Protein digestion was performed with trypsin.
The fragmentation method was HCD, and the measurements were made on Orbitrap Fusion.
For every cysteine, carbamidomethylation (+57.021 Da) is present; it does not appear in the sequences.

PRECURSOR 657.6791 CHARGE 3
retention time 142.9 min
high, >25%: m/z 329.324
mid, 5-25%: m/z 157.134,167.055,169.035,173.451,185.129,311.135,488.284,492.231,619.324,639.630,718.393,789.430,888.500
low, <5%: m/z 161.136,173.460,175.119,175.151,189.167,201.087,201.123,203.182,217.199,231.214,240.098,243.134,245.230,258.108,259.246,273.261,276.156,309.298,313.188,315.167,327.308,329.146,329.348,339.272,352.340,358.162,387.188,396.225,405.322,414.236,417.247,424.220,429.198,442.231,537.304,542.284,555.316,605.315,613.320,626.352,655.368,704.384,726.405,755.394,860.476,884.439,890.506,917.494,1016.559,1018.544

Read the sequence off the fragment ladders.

With a charge of 3+, the precursor at m/z 657.6791 amounts to 1970.015 Da as a neutral molecule.

y ladder as read from the C-terminus, with water plus a proton (19.018) as the base:
y1 175.119: +156.101 = R
y3 417.247: +242.128 = a gap that may be E + L/I, or K + N (this step gives no order)
y4 488.284: +71.037 = A
y5 619.324: +131.040 = M
y6 718.393: +99.069 = V
y7 789.430: +71.037 = A
y8 888.500: +99.070 = V
y? 1016.559: +128.059 = a gap that may be Q, or A + G (this step gives no order)
How far from the last y ion to MH+? 954.46 = a gap of unknown composition

b-ion ladder, read starting at the N-terminus, from a single proton (1.007):
b2 258.108: +257.101 = a gap that may be A + W, or C(+57.02) + P, or E + Q (this step gives no order)
b3 329.146: +71.038 = A
b4 442.231: +113.085 = L/I
b5 555.316: +113.085 = L/I
b6 626.352: +71.036 = A
b7 755.394: +129.042 = E
b8 884.439: +129.045 = E

Given the precursor mass, the b ion at 884.439 and the y ion at 1016.559 break bonds that are 71.03 apart: A

That gives <gap 257.101>ALLAEEA<gap 128.059>VAVMA<gap 242.128>R; these steps do not settle the rest. L = Leu or Ile.

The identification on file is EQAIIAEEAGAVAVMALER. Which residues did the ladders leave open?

EQ weighs 257.101, for the gap of 257.101.
GA weighs 128.059, for the gap of 128.059.
LE weighs 242.127, for the gap of 242.128.
Its calculated mass is 1970.014 Da, and the precursor gives 1970.015.

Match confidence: high, 99%
Ion assignments:
175.12 y1
240.10 b2-H2O
258.11 b2
311.14 b3-H2O
313.19 int(QAI)
329.15 b3
414.24 a4
417.25 y3
424.22 b4-H2O
442.23 b4
488.28 y4
537.30 b5-H2O
555.32 b5
619.32 y5
626.35 b6
718.39 y6
755.39 b7
789.43 y7
884.44 b8
888.50 y8
1016.56 y10
Another precursor seems to contribute: AILEDIAILTGGVVISEEK (3+), giving b2 185.13, y2 276.16, y4 492.23, b5 542.28, y5 605.32, b6 655.37, y6 704.38, b7 726.41, y8 860.48, y9 917.49, y10 1018.54